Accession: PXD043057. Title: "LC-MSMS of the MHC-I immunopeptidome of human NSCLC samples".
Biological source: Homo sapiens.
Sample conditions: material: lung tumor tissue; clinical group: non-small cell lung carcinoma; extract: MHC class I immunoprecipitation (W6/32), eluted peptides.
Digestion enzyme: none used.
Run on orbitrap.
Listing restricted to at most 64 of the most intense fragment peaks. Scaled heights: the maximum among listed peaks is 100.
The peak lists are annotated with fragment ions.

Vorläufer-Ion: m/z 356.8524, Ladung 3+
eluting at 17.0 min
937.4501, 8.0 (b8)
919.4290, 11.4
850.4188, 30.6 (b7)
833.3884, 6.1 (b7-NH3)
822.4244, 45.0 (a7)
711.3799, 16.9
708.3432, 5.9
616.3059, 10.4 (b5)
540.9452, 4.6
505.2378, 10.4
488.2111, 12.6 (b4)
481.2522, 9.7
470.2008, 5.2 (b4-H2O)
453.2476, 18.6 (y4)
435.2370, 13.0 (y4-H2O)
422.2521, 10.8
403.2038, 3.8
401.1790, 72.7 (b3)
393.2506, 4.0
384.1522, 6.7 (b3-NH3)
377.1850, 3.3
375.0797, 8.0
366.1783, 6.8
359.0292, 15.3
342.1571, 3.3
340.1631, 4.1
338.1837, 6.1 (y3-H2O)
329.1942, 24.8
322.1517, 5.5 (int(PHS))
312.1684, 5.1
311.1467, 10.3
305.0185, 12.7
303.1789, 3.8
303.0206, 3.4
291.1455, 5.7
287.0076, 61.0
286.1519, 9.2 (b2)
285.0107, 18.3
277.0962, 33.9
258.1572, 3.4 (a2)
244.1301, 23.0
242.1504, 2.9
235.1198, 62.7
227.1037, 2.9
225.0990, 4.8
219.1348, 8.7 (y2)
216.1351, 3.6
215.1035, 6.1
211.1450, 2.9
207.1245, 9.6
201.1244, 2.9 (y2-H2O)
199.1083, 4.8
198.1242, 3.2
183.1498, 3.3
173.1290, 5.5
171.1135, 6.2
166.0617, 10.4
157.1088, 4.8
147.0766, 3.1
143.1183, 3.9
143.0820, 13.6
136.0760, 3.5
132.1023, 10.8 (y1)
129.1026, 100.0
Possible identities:
  REDSKPHSL (99%)
Mass error: -0.6 ppm; Explained intensity: 32%; Bonds covered: 6 of 8; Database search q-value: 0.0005; From protein: ATR-interacting protein (ATRIP, Q8WXE1); Organism: Homo sapiens; Order not fixed by the main ion series: R1-E2, P6-H7